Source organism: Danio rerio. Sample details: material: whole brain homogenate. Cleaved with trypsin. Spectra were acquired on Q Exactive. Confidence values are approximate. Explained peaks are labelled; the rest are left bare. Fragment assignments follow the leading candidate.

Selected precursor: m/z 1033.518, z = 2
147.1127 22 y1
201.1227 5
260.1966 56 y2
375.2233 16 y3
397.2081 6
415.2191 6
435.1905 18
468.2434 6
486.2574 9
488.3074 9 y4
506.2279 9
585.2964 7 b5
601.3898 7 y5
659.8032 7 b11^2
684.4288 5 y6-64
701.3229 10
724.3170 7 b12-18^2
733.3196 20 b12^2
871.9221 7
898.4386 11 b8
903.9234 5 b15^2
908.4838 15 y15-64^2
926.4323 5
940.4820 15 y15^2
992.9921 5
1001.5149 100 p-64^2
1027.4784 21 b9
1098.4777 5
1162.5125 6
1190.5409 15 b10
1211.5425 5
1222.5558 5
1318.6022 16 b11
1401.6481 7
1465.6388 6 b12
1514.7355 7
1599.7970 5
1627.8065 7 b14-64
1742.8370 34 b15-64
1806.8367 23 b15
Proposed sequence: ADLERQGQEYQM[+15.9949]LLDIK (almost certain, 99%)
Mods: oxidation on M12 | Formula: C88H144N24O31S | Calculated mass: 2065.0150 Da | Explained intensity: 77% | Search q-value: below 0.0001 | Measured neutral mass: 2065.021 Da | Residues whose order the peaks leave open: A1-D2, L3-R5, Q6-Q8